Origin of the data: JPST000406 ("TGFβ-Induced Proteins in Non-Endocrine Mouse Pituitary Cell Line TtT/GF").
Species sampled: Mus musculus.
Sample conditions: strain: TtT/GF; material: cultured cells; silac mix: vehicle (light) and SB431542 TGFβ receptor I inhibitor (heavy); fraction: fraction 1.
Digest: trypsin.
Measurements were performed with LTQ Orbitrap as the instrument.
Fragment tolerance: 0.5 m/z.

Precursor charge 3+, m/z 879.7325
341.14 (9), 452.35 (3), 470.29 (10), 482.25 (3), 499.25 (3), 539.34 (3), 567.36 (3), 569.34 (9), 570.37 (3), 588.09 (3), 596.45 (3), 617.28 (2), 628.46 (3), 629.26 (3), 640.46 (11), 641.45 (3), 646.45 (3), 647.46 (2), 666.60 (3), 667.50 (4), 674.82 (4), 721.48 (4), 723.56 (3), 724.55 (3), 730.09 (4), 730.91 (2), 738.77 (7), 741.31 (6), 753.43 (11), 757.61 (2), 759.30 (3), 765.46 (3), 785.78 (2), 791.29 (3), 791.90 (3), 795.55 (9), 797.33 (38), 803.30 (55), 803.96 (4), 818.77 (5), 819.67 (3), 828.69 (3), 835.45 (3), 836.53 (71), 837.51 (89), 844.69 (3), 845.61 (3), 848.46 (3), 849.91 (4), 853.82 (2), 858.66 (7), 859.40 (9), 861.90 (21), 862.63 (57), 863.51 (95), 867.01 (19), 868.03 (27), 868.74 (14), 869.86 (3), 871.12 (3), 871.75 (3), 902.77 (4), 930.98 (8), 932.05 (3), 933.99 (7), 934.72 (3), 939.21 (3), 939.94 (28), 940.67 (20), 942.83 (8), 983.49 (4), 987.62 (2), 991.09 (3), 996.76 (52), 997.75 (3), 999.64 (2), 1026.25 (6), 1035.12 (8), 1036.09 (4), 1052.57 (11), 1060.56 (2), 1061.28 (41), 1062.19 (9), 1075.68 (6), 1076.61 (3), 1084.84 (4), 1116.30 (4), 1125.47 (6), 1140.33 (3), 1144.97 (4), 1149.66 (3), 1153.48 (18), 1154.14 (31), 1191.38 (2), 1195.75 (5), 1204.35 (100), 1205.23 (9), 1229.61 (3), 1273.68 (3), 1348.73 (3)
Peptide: TETGQELEC[+57.0215]LQDHLDDLAVEC[+57.0215]R[+6.0201]
ID confidence: 99%
Other possibilities: none in contention
Elemental formula: C100[13C]6H171N31O43S2 | Bonds covered: 14 of 21 | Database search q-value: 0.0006 | Protein match: Golgi apparatus protein 1 (Glg1, Q61543) | Protein positions: 647-668 | Species: Mus musculus | Measured neutral mass: 2636.176 Da | Stretches of unproven order: T1-E2, G4-Q5, E8-C9, L10-Q11, D12-L14, C21-R22
What each peak is: y2 341.14, y3 470.29, y4 569.34, y4 13C 570.37, y5 640.46, y5 13C 641.45, b6 646.45, y6 753.43, b7 759.30, y13(2+) 795.55, y20(3+) 803.30, y7 868.74, y7 13C 869.86, y15-H2O(2+) 930.98, y15(2+) 939.94, y8 983.49, y16(2+) 996.76, y17(2+) 1061.28, y19(2+) 1153.48, y20(2+) 1204.35, y11 1348.73